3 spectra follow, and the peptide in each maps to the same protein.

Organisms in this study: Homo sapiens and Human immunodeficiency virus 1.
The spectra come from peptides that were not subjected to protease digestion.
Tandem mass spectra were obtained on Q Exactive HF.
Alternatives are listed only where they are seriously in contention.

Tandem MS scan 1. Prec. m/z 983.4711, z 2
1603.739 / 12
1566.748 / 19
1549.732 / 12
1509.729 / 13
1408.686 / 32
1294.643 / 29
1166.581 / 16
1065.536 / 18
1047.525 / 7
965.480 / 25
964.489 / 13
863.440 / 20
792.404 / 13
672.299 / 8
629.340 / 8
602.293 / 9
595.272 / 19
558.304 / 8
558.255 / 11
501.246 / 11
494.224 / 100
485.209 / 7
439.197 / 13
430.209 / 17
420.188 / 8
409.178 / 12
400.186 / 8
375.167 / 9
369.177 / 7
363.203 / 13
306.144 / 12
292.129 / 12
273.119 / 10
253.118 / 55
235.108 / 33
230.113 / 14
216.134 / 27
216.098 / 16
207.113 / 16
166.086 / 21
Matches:
1. FSKPFGQATTTQNTGFSF, probability 0.99
Marked peaks:
166.086	y1
207.113	a2
216.098	NT internal
216.134	SK internal
230.113	TQ internal
235.108	b2
253.118	y2
273.119	NTG internal
292.129	GFS internal
306.144	TGF internal
363.203	b3
400.186	y3
420.188	NTGF internal
430.209	PFGQ internal
439.197	y4-H2O
501.246	PFGQA internal
558.255	y5
602.293	PFGQAT internal
672.299	y6
792.404	b7
863.440	b8
964.489	b9
1047.525	b10-H2O
1065.536	b10
1166.581	b11
1294.643	b12
1408.686	b13
1509.729	b14
1549.732	b15-NH3
1566.748	b15
1603.739	y15

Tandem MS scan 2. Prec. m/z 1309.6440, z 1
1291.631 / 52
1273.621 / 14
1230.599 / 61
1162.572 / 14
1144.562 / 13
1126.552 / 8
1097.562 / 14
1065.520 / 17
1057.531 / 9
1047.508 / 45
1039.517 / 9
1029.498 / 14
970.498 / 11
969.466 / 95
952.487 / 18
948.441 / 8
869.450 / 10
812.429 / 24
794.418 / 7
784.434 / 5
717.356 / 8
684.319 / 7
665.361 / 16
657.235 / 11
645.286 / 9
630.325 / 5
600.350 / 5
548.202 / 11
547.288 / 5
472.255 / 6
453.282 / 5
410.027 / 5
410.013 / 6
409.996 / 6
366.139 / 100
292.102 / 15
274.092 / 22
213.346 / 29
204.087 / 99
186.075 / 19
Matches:
1. (pyro)-QTKPGGLFGTSSF, probability 0.99
Marked peaks:
472.255	PGGLF internal
645.286	y6
665.361	b7
784.434	a8
794.418	b8-H2O
812.429	b8
869.450	b9
952.487	b10-H2O
969.466	y10
970.498	b10
1039.517	b11-H2O
1057.531	b11
1097.562	y11
1126.552	b12-H2O
1144.562	b12
1291.631	p-H2O

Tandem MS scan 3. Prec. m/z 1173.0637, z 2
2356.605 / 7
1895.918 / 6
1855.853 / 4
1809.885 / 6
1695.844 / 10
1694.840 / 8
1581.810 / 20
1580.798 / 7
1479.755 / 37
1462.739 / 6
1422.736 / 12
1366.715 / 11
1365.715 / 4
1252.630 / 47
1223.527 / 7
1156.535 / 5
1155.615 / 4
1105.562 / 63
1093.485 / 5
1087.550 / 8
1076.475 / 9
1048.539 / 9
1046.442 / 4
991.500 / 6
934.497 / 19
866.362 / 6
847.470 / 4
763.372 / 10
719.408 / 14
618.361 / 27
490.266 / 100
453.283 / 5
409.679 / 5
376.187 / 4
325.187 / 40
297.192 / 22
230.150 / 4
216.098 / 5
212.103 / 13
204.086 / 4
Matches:
1. SAFGSSNNTGGLFGNSQTKPGGLF, probability 0.99
Marked peaks:
212.103	PGG internal
216.098	NT internal
230.150	TK internal
325.187	PGGL internal
490.266	y5
618.361	y6
719.408	y7
847.470	y8
866.362	b9
934.497	y9
1048.539	y10
1087.550	y11-H2O
1093.485	b12
1105.562	y11
1223.527	b13-NH3
1252.630	y12
1365.715	y13
1422.736	y14
1462.739	y15-NH3
1479.755	y15
1580.798	y16
1694.840	y17
1695.844	y17 M+1
1855.853	b19
1895.918	y19

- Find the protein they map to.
  Nuclear pore complex protein Nup98-Nup96 (NUP98, P52948, Homo sapiens).